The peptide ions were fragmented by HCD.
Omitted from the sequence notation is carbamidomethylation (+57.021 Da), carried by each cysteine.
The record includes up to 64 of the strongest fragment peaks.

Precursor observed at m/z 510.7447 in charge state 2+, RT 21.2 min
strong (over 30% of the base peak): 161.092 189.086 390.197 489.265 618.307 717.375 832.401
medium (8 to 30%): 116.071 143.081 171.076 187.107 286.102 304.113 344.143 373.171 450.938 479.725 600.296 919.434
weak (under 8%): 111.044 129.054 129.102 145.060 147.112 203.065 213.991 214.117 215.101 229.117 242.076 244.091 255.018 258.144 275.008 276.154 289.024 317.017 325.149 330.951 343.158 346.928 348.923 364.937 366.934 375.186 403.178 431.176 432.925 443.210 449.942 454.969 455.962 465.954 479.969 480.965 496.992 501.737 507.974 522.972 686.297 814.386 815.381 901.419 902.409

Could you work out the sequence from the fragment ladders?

Precursor m/z 510.7447 at 2+ works out to 1019.475 Da neutral mass.

y series | from C-terminus | start H2O + H+ (19.018):
y1 147.112: +128.094 = K
y2 276.154: +129.042 = E
y3 390.197: +114.043 = N
y4 489.265: +99.068 = V
y5 618.307: +129.042 = E
y6 717.375: +99.068 = V
y7 832.401: +115.026 = D
y8 919.434: +87.033 = S
From: last y ion; to: whole peptide (MH+); difference: 101.05 = T

b series, N-terminal residue first, counted from a proton (1.007):
b2 189.086: +188.079 = a gap that could be G + M, or S + T
b3 304.113: +115.027 = D
b4 403.178: +99.065 = V

The matched sequence, TSDVEVNEK, has a theoretical mass of 1019.477 Da.

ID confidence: near certain
Assigned peaks:
ion	m/z
y7	832.401
y5	618.307
a2	161.092
y6	717.375
b2	189.086
y3	390.197
y4	489.265
y8	919.434
b3	304.113
b3-H2O	286.102
b2-H2O	171.076
y5-H2O	600.296
int. DV-CO	187.107
int. DVE	344.143
y3-NH3	373.171
a4	375.186
y1	147.112
precursor-H2O++	501.737
y2	276.154
y8-H2O	901.419
int. DV	215.101
y1-H2O	129.102
y2-H2O	258.144
int. EVN	343.158
int. NE	244.091
int. VE	229.117
int. EVN-H2O	325.149
b4	403.178
y7-NH3	815.381
int. SD	203.065
int. DVEV	443.210
int. VN	214.117
y7-H2O	814.386
y8-NH3	902.409
int. SDVE	431.176